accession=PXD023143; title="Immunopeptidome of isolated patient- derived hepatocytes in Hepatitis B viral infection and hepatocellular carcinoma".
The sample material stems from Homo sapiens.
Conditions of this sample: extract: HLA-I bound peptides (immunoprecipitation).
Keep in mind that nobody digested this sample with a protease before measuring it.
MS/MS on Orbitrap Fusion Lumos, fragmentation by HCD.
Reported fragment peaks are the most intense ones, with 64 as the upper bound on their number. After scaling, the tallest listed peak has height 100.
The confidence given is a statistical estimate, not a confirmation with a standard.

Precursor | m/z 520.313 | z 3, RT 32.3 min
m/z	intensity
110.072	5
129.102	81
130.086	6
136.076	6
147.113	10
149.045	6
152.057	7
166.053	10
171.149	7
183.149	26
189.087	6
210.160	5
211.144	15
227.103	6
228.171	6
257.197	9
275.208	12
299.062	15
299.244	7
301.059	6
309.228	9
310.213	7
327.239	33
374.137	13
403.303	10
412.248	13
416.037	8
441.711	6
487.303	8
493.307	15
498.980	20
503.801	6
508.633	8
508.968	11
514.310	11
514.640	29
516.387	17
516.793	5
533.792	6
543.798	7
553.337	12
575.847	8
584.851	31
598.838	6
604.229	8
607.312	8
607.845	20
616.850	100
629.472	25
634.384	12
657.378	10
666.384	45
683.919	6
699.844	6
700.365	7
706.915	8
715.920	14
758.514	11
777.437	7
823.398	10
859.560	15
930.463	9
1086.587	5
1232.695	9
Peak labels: {"147.11": "y1", "275.21": "y2", "403.30": "y3", "516.39": "y4", "629.47": "y5", "758.51": "y6", "859.56": "y7", "503.80": "y8 2+", "1232.70": "y10", "616.85": "y10 2+", "666.38": "y11 2+", "715.92": "y12 2+", "228.17": "b2", "327.24": "b3", "553.34": "b5", "700.37": "b6", "930.46": "b8", "706.92": "b12 2+", "129.10": "y1-H2O", "130.09": "y1-NH3", "257.20": "y2-H2O", "584.85": "y10-CH4SO 2+", "607.85": "y10-H2O 2+", "634.38": "y11-CH4SO 2+", "657.38": "y11-H2O 2+", "683.92": "y12-CH4SO 2+", "210.16": "b2-H2O", "211.14": "b2-NH3", "309.23": "b3-H2O", "310.21": "b3-NH3", "299.24": "a3", "498.98": "p-CH4SO 3+", "514.31": "p-H2O 3+", "514.64": "p-NH3 3+", "227.10": "int PE", "374.14": "int PEM[Oxidation]", "604.23": "int PEM[Oxidation]TE"}
Putative peptide: KVVPEM[Oxidation]TEILKKK
Estimated confidence: 0.99
Close rivals: nothing close
PTMs: oxidation on M6 | Formula: C70H127N17O20S | Calculated mass: 1557.9164 Da | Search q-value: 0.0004